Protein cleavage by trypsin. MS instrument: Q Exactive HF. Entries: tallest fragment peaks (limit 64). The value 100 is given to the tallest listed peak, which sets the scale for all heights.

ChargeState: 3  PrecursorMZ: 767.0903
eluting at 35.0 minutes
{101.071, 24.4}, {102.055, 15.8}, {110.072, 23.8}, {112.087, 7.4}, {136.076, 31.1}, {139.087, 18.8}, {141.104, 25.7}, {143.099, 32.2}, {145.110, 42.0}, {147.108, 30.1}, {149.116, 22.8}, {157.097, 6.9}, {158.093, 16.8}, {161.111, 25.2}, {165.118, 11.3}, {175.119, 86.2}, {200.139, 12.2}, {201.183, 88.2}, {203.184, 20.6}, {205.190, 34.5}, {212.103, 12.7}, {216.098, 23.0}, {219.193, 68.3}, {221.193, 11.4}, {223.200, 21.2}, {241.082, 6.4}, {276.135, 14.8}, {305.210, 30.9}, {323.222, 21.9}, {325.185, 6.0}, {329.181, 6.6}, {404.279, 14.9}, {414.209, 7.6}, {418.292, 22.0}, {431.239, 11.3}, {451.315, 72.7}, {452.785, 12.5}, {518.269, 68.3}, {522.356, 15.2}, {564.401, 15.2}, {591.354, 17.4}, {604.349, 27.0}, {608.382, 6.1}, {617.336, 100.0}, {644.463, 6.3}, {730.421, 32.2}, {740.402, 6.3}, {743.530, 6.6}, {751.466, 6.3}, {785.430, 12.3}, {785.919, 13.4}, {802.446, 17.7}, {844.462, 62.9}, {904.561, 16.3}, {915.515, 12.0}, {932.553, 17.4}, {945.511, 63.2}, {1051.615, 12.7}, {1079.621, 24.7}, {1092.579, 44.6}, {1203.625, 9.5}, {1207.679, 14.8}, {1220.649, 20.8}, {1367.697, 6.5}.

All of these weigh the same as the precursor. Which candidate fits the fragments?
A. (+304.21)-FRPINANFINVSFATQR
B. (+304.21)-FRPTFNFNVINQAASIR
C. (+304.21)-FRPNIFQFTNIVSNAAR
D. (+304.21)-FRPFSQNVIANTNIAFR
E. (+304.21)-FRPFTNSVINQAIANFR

Candidate C, (+304.21)-FRPNIFQFTNIVSNAAR.

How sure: secure, 99%
Interpreted peaks: y1 at 175.119, y4 at 431.239, y5 at 518.269, y6 at 617.336, y7 at 730.421, y8 at 844.462, y9 at 945.511, y10 at 1092.579, y11 at 1220.649, y12 at 1367.697, b2 at 608.382, b5 at 932.553, b6 at 1079.621, b7 at 1207.679, b7^2 at 604.349, b10^2 at 785.430, y1-NH3 at 158.093, y4-NH3 at 414.209, y11-NH3 at 1203.625, b2-NH3 at 591.354, b4-NH3 at 802.446, a5 at 904.561, internal PN at 212.103, internal TN at 216.098, internal FQ at 276.135, internal PNI at 325.185, internal TNI at 329.181, immonium Q at 101.071, immonium R-NH3 at 112.087